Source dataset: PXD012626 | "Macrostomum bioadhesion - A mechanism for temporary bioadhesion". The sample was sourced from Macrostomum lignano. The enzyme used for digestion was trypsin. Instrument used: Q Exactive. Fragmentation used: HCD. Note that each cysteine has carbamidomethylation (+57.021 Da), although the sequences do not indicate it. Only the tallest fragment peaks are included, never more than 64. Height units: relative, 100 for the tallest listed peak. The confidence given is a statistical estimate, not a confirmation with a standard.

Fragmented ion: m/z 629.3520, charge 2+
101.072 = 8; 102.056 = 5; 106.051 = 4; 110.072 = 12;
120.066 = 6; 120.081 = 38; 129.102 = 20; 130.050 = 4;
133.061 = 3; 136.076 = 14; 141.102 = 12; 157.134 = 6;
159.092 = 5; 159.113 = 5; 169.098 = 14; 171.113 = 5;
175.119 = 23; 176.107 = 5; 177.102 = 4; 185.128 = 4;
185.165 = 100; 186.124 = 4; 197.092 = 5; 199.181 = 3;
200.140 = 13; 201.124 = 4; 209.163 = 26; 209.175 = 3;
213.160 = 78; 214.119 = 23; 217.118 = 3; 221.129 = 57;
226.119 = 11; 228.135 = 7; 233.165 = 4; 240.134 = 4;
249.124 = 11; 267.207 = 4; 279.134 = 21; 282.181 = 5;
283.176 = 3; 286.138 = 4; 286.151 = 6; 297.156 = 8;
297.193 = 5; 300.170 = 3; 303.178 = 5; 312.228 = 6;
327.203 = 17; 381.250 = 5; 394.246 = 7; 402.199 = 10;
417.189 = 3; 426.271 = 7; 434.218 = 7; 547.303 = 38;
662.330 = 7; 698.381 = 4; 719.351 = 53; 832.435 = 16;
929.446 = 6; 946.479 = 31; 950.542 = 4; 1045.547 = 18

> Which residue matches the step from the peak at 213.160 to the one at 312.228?
The observed gap, 99.068, agrees with the residue mass of valine (V), 99.068.

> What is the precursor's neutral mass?
It comes to 1256.689 Da, via (m/z − 1.00728) × 2.

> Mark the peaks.
175.12 = y1, 303.18 = y2, 434.22 = y3, 547.30 = y4, 662.33 = y5, 719.35 = y6, 832.44 = y7, 946.48 = y8, 1045.55 = y9, 213.16 = b2, 312.23 = b3, 426.27 = b4, 286.15 = y2-NH3, 417.19 = y3-NH3, 929.45 = y8-NH3, 185.17 = a2, 171.11 = IG internal, 186.12 = VN-CO internal, 200.14 = NI-CO internal, 214.12 = VN internal, 228.14 = NI internal, 286.14 = IGD internal, 327.20 = LVN internal, 101.07 = imm Q

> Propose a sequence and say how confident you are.
VLVNIGDLMQR
Confidence in the match: very strong
Other candidates: none

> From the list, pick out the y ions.
y1, y2, y3, y4, y5, y6, y7, y8 and y9.

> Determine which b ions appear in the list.
b2, b3 and b4.

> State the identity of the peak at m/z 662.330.
The ion observed at m/z 662.330 is y5. It represents the last 5 residues (DLMQR), charge 1+.